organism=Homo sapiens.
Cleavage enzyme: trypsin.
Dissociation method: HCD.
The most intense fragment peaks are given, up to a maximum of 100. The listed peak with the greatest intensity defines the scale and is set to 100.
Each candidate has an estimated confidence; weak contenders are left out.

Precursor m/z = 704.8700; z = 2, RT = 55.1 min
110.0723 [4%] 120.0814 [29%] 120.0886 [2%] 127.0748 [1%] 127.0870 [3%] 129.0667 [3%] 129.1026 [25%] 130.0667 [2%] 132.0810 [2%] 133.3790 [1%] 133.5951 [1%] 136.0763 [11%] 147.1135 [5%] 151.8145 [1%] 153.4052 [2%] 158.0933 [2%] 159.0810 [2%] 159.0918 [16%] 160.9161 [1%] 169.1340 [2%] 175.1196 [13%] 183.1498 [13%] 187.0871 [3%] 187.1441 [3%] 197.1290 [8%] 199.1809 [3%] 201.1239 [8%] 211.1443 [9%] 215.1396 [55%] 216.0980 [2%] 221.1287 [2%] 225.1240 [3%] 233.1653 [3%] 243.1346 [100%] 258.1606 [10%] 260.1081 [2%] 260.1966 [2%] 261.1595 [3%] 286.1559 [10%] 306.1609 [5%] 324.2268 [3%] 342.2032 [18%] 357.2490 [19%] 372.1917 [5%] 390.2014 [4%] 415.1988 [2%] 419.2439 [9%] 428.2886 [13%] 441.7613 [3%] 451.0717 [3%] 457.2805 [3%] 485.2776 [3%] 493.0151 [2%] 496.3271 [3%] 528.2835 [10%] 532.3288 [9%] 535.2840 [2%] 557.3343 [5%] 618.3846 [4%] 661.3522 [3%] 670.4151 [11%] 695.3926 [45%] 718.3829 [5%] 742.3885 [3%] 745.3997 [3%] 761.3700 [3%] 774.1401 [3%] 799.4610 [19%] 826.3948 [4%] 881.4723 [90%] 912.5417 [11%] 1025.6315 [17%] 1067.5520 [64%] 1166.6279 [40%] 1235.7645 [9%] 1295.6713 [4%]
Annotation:
y1 +R: 175.1196
y2 +M: 306.1609
y3 +L: 419.2439
y4 +L: 532.3288
y5 +Y: 695.3926
y6 +W: 881.4723
y7 +W: 1067.5520
y8 +V: 1166.6279
y9 +E: 1295.6713
b2 +LE: 243.1346
b3 +V: 342.2032
b4 +W: 528.2835
y1-NH3: 158.0933
b2-H2O: 225.1240
a2: 215.1396
int VW-CO: 258.1606
int VW: 286.1559
int EVW: 415.1988
Y immonium: 136.0763
W immonium: 159.0918
Sequences that fit:
1. LEVWWYLLMR (90%)
PTMs: none
Monoisotopic mass: 1407.7373 Da
Cleavages seen: 9 of 9
Protein match: Telomere-associated protein RIF1 (RIF1, Q5UIP0)
Protein's organism: Homo sapiens